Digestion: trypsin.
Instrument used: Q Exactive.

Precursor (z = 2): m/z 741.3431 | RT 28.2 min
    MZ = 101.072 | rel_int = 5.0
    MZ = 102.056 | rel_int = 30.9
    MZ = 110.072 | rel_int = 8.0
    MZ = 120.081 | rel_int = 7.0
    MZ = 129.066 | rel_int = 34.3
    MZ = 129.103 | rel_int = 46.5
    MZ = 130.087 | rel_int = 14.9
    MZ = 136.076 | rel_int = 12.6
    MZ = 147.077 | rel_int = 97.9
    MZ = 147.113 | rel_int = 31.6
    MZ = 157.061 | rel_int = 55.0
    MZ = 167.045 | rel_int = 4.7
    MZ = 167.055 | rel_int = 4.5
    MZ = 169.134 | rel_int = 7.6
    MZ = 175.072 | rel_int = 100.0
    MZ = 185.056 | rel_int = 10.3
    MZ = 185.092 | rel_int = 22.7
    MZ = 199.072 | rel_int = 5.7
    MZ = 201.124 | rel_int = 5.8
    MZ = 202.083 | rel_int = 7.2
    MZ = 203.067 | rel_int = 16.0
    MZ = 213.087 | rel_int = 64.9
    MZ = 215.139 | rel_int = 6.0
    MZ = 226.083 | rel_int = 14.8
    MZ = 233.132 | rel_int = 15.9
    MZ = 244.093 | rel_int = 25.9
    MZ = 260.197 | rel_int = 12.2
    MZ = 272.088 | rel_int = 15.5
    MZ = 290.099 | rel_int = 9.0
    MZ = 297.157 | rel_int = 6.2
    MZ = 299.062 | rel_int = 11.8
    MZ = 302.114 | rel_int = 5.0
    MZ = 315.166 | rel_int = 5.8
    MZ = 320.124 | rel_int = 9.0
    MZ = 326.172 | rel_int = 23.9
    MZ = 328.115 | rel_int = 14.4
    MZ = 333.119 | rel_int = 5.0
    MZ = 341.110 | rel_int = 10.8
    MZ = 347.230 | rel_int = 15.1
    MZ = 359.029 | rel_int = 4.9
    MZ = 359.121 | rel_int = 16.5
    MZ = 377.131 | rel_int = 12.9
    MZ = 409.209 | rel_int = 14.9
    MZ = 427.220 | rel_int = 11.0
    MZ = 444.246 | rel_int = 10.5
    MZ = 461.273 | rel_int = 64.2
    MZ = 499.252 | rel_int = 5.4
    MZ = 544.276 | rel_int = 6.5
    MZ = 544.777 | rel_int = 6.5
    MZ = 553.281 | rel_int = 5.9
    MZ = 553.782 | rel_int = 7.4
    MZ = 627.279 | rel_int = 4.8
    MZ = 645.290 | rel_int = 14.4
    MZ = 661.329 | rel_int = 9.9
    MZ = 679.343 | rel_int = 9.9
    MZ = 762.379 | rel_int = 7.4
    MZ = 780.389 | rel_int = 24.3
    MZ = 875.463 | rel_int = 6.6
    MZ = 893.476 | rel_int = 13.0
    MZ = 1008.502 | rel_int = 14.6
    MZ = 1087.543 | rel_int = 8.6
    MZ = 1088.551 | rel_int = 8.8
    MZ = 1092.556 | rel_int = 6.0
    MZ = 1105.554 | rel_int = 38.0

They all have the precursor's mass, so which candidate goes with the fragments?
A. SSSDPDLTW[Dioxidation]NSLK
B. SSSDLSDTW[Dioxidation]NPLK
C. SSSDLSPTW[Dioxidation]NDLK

SSSDPDLTW[Dioxidation]NSLK, option A.

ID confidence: very likely, 90%
Peak annotations:
- 129.103: y1-H2O
- 130.087: y1-NH3
- 147.077: a2
- 147.113: y1
- 157.061: b2-H2O
- 175.072: b2
- 185.056: int(SD-H2O)
- 185.092: int(DP-CO)
- 201.124: int(SL)
- 202.083: int(NS)
- 203.067: int(SD)
- 213.087: int(DP)
- 215.139: int(LT)
- 244.093: b3-H2O
- 260.197: y2
- 272.088: int(SSD-H2O)
- 290.099: int(SSD)
- 297.157: int(NSL-H2O)
- 302.114: int(TW[Dioxidation]-H2O)
- 315.166: int(NSL)
- 320.124: int(TW[Dioxidation])
- 326.172: int(PDL)
- 328.115: int(DPD)
- 333.119: int(W[Dioxidation]N)
- 347.230: y3
- 359.121: b4-H2O
- 377.131: b4
- 427.220: int(PDLT)
- 444.246: y4-NH3
- 461.273: y4
- 544.276: y9-H2O++
- 544.777: y9-H2O++ M+1
- 553.281: y9++
- 553.782: y9++ M+1
- 645.290: int(PDLTW[Dioxidation])
- 661.329: y5-H2O
- 679.343: y5
- 762.379: y6-H2O
- 780.389: y6
- 875.463: y7-H2O
- 893.476: y7
- 1008.502: y8
- 1087.543: y9-H2O
- 1088.551: y9-H2O M+1
- 1105.554: y9